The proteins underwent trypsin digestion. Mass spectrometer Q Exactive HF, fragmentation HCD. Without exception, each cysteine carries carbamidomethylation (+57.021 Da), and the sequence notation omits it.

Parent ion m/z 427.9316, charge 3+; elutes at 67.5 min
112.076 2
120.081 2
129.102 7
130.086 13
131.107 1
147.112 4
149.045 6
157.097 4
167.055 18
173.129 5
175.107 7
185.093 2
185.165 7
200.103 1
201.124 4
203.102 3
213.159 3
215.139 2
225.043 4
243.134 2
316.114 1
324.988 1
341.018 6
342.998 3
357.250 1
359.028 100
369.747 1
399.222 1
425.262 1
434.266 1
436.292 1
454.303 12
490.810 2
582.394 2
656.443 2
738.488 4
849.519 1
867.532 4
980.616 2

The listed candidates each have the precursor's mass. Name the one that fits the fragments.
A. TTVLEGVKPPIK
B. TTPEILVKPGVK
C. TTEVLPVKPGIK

Selected: A, TTVLEGVKPPIK. Matched ions (b and y): 11 for A, 2 for B and 4 for C.

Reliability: 0.99
What each peak is: y1 = 147.112, y3 = 357.250, y4 = 454.303, y5 = 582.394, y7 = 738.488, y7^2 = 369.747, y8 = 867.532, y8^2 = 434.266, y9 = 980.616, y9^2 = 490.810, b2 = 203.102, y1-H2O = 129.102, y1-NH3 = 130.086, y4-H2O = 436.292, y8-H2O = 849.519, y8-H2O^2 = 425.262, b2-H2O = 185.093, a2 = 175.107, VLEG internal = 399.222